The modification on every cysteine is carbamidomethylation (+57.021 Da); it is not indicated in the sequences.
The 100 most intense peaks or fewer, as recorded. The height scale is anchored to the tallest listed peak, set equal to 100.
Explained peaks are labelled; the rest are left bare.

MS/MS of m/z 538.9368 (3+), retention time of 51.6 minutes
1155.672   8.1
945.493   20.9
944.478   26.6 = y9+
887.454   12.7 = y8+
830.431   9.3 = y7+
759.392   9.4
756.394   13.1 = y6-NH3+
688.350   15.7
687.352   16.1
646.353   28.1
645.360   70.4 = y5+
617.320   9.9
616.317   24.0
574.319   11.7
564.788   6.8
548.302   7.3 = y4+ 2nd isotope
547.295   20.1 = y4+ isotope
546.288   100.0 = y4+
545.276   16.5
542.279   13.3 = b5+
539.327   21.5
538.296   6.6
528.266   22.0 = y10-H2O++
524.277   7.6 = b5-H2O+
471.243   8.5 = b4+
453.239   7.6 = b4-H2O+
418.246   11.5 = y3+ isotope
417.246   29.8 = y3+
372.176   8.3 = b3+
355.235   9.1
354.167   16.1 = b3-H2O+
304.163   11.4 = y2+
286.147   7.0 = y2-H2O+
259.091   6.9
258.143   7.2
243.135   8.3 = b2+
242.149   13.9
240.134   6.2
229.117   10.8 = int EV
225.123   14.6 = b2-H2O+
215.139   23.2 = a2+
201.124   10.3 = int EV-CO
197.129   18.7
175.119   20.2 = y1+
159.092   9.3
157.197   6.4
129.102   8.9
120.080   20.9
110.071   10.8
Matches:
- ELEVAEGGGQVELER - 99%
Precursor mass error: -0.7 ppm; Intensity explained: 61%; Bond coverage: 12 of 14; Measured neutral mass: 1613.789 Da
Looks chimeric with: LQLQLEEAAAQNQR, charge 3, m/z 537.95; its peaks: b2+ 242.149, b3+ 355.235, y4+ 545.276, y5+ 616.317, y6+ 687.352

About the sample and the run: The specimen is from Rattus norvegicus. Peptides were generated by digestion with trypsin. Fragment spectra were generated by HCD and measured on Orbitrap Exploris 480.